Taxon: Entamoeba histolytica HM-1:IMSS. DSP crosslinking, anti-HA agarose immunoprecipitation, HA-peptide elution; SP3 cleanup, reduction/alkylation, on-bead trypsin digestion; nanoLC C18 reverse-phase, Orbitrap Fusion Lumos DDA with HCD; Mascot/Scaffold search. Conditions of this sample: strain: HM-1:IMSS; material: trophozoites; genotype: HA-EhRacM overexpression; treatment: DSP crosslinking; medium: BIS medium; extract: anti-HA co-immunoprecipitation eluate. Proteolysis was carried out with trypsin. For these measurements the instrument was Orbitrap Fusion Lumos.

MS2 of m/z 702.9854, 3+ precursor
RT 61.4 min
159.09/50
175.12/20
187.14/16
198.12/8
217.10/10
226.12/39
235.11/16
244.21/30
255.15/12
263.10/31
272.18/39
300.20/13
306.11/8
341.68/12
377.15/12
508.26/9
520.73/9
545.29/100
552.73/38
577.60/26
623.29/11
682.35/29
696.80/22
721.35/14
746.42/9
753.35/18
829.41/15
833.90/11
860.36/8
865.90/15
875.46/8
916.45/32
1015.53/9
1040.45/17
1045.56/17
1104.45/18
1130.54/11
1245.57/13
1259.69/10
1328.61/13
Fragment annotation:
mz,ion
175.12,y1
545.29,y4
682.35,y5
341.68,y5++
829.41,y6
916.45,y7
508.26,y8++
1130.54,y9
1245.57,y10
623.29,y10++
696.80,y11++
753.35,y12++
865.90,y14++
577.60,y14+++
263.10,b2
377.15,b3
1328.61,y11-CH4SO
721.35,y12-CH4SO++
833.90,y14-CH4SO++
235.11,a2
198.12,internal-PQ-CO
226.12,internal-PQ
ID: FDNPQIM[Oxidation]DDVSFHPC[Carbamidomethyl]IR (99%)
Mass error: +2.1 ppm; Share of listed intensity explained: 60%; Backbone bonds with an ion: 12 of 16; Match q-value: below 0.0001; Organism: Entamoeba histolytica; Precursor neutral mass: 2105.934 Da